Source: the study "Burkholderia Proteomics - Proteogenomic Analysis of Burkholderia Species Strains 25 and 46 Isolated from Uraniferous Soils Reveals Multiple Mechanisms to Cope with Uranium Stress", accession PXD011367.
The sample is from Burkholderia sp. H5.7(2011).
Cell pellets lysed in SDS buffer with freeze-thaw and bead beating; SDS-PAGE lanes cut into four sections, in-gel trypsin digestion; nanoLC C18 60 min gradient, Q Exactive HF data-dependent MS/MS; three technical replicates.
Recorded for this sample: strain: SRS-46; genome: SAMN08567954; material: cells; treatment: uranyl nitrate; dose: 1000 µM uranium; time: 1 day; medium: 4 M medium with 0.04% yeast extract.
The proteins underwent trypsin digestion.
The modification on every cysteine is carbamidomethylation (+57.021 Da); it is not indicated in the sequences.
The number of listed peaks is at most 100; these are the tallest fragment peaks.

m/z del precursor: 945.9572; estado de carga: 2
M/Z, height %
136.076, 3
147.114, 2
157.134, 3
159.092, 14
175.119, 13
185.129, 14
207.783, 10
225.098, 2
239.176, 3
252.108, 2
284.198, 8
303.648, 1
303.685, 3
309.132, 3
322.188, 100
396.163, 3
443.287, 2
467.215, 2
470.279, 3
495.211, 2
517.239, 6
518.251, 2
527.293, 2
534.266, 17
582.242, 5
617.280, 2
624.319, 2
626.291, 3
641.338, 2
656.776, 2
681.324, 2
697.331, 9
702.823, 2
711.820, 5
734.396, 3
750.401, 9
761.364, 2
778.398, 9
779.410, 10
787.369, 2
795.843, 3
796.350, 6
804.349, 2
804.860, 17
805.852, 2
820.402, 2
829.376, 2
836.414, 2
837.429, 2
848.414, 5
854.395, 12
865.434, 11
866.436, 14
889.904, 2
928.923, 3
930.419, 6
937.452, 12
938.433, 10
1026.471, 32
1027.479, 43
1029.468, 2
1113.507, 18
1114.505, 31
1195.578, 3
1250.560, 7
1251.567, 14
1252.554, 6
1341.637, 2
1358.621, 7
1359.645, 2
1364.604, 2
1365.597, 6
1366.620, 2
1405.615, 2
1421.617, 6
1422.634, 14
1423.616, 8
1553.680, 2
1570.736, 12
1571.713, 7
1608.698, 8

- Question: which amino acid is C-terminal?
  The residue is arginine (R).

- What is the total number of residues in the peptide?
  The peptide has 16 residues.

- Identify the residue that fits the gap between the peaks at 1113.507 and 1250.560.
  The interval measures 137.053 and matches histidine (H), residue mass 137.059.

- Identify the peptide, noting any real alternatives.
  LAVWGNHSPTMYPDFR, probability 99%

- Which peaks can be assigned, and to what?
  - y2, 322.188
- y8, 1026.471
- y9, 1113.507
- y4, 534.266
- b2, 185.129
- W immonium, 159.092
- y1, 175.119
- parent-NH3++, 937.452
- b8, 865.434
- y5, 697.331
- a7, 750.401
- b7, 778.398
- b3, 284.198
- y10, 1250.560
- y4-NH3, 517.239
- y12, 1421.617
- b8-NH3, 848.414
- y13-NH3++, 795.843
- b4, 470.279
- Y immonium, 136.076
- internal-GNHS, 396.163
- internal-GNH, 309.132
- a2, 157.134
- y10-NH3++, 617.280
- b6-NH3, 624.319
- internal-NH, 252.108
- y11, 1364.604
- b5, 527.293
- internal-HS, 225.098
- b6, 641.338
- y13++, 804.349
- b7-NH3, 761.364
- internal-WGNH, 495.211